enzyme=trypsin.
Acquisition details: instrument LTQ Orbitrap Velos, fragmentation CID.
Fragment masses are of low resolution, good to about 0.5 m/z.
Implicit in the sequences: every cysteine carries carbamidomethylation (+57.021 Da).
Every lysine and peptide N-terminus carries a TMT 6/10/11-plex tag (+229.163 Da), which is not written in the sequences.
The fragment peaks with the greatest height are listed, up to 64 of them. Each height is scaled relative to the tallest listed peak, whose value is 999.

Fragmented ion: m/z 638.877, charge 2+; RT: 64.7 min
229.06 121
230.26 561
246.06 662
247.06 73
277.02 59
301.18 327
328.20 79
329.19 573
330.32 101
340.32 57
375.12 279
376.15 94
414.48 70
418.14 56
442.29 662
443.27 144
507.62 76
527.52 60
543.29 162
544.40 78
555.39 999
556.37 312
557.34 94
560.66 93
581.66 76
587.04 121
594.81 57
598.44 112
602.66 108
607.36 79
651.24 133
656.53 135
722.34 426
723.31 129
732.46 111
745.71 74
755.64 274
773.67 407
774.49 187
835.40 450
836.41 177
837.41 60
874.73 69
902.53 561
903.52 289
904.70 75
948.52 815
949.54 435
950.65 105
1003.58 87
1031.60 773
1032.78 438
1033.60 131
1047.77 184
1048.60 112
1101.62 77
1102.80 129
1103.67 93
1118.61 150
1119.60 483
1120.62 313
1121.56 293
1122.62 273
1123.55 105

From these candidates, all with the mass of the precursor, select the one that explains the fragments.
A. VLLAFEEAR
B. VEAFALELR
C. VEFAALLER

Answer: A

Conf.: almost certain
Interpreted peaks: y2 (246.06), y3 (375.12), y5 (651.24), y6 (722.34), y7 (835.40), y7++ (418.14), y8 (948.52), b1 (329.19), b2 (442.29), b3 (555.39), b6 (902.53), b7 (1031.60), y2-NH3 (229.06), a1 (301.18), a3 (527.52), a4 (598.44), a7 (1003.58), y3 13C (376.15), b2 13C (443.27), b3 13C (556.37), y6 13C (723.31), y7 13C (836.41), b6 13C (903.52), y8 13C (949.54), b7 13C (1032.78)